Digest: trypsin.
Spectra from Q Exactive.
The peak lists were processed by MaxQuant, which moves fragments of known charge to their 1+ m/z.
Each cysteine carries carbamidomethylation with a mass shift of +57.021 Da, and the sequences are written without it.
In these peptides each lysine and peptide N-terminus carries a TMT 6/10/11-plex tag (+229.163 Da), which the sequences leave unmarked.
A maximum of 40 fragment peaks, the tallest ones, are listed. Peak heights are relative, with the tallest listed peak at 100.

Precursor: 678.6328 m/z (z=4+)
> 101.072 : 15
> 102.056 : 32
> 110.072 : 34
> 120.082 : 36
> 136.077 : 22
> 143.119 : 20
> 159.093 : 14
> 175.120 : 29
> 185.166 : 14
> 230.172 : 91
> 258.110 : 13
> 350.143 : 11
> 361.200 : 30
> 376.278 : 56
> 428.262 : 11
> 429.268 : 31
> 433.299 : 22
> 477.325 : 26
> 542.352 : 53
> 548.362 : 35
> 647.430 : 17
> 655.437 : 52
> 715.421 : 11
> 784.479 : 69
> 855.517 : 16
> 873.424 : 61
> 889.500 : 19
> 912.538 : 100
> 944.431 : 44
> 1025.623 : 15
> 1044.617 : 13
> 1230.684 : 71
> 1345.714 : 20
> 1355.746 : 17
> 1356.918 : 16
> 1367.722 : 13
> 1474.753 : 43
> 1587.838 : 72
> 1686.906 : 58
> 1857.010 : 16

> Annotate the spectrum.
101.072: immonium Q, 102.056: immonium E, 159.093: immonium W, 175.120: y(1), 230.172: tag ion, 258.110: int. EAG, 361.200: y(2), 429.268: b(2), 542.352: b(3), 655.437: b(4), 715.421: int. LEDK, 784.479: b(5), 855.517: b(6), 873.424: y(8), 912.538: b(7), 1025.623: b(8), 1230.684: y(9), 1345.714: y(10), 1474.753: y(11), 1587.838: y(12), 1686.906: y(13), 1857.010: y(15)

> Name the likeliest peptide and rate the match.
AQLLEAGIVLEDKPGGATEWR
Match confidence: 99%

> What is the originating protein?
Cysteine--tRNA ligase (cysS, Q0KCA9), residues 440 to 460.